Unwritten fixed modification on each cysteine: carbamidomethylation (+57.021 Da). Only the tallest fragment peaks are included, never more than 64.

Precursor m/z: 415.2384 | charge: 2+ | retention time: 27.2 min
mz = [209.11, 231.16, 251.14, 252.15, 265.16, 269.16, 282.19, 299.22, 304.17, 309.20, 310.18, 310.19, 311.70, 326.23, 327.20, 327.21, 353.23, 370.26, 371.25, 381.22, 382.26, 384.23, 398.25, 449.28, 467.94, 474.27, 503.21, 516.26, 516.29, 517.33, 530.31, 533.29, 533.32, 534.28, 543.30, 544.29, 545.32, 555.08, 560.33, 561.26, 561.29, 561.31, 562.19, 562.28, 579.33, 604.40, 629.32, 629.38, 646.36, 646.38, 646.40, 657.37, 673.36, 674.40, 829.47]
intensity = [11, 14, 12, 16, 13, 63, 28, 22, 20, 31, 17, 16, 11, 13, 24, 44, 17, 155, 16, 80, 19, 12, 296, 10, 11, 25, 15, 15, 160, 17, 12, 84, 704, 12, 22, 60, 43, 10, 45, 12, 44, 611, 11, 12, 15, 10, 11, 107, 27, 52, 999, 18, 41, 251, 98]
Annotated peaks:
269.16,y2 +IH
673.36,y6
327.21,b3 +RGL
398.25,b4 +A
561.31,b5 +Y
674.40,b6 +I
309.20,b3-H2O
310.18,b3-NH3
381.22,b4-NH3
543.30,b5-H2O
544.29,b5-NH3
657.37,b6-NH3
299.22,a3
370.26,a4
533.32,a5
646.40,a6
829.47,p
ID: RGLAYIH (0.50); alternatively RGLAYLH (0.50)
Precursor neutral mass: 828.462 Da

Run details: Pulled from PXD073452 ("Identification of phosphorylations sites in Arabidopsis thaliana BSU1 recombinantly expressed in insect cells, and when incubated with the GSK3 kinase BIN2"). The sample was sourced from Arabidopsis thaliana. enzyme=chymotrypsin.